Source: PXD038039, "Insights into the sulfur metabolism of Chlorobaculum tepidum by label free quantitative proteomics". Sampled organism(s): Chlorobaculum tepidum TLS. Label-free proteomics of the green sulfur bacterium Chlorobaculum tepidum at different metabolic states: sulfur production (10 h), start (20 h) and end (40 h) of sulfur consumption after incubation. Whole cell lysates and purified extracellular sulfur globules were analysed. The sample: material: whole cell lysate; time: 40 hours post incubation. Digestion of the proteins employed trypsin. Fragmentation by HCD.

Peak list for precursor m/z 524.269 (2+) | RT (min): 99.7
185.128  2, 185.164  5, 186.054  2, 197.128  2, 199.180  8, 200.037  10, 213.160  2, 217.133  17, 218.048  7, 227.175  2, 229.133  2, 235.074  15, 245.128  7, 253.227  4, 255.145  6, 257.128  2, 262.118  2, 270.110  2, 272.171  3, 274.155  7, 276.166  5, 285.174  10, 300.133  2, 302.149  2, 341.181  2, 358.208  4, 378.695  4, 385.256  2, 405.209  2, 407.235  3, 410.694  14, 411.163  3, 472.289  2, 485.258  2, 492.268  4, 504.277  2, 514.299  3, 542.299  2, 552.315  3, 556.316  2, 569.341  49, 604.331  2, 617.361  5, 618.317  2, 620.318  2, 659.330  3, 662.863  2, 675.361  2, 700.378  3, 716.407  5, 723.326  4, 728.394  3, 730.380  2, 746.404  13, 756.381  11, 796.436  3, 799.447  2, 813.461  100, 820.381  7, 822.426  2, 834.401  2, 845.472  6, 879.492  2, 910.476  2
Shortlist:
1. SM[Oxidation]PFPSLPR [99%]
Mods: oxidation on M2
Matched intensity: 58%
Protein: TonB C-terminal domain-containing protein (CT0635, Q8KEQ1)
Taxon: Chlorobaculum tepidum
Observed mass: 1046.523 Da
Labelled peaks:
217.133	int PF-CO
235.074	b2
245.128	int PF
255.145	y2-NH3
272.171	y2
276.166	y5-H2O++
285.174	y5++
385.256	y3
407.235	y7++
472.289	y4
492.268	precursor-CH4SO++
542.299	int PFPSL
552.315	y5-NH3
569.341	y5
716.407	y6
796.436	y7-NH3
813.461	y7